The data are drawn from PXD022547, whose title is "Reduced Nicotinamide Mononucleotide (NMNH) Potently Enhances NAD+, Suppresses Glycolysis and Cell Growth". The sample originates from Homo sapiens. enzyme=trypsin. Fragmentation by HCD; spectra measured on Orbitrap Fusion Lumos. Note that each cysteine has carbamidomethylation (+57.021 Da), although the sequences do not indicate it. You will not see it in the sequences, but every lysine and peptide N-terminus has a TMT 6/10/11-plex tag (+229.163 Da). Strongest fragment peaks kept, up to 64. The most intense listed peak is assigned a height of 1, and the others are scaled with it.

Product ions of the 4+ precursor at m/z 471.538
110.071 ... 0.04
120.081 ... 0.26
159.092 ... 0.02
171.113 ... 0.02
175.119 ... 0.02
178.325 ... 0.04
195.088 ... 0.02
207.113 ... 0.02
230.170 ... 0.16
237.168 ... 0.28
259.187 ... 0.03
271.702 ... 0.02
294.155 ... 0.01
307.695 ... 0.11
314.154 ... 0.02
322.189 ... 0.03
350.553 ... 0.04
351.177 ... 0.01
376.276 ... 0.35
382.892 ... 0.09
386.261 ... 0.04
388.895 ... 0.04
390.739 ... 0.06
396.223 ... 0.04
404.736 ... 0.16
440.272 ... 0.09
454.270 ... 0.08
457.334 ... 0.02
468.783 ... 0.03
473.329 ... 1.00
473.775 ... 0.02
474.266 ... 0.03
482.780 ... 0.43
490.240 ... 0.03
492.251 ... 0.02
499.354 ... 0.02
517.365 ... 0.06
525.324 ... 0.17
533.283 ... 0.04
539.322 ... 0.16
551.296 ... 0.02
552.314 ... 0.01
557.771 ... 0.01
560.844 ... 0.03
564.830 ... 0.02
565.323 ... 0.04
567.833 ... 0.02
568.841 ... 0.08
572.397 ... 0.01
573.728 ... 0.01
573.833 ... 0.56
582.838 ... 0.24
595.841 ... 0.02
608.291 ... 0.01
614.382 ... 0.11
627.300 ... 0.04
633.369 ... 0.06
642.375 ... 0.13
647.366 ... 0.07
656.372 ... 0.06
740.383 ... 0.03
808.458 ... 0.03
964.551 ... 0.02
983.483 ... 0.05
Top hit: LRN[+0.9840]GHVGISFVPK
Est. probability: 99%
Mods: deamidation on N3; Formula: C81[13C]8H145N21[15N]2O21; Cleavages seen: 10 of 12; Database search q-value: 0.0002; From protein: Filamin-A (FLNA, P21333); Position in protein: 2002-2014; Species: Homo sapiens
What each peak is:
imm(H): 110.071
imm(F): 120.081
int GI: 171.113
int GH: 195.088
tag ion: 230.170
y2 2+: 237.168
int GHV: 294.155
b3 2+: 307.695
b7 3+: 322.189
int GHVG: 351.177
y1: 376.276
b9 3+: 388.895
b5-NH3 2+: 396.223
b5 2+: 404.736
b6 2+: 454.270
y2: 473.329
b7-H2O 2+: 473.775
b7-NH3 2+: 474.266
b7 2+: 482.780
b2: 499.354
b8 2+: 539.322
y3: 572.397
b9-H2O 2+: 573.833
b9 2+: 582.838
b3: 614.382
b10-H2O 2+: 647.366
b10 2+: 656.372
b5: 808.458
b7: 964.551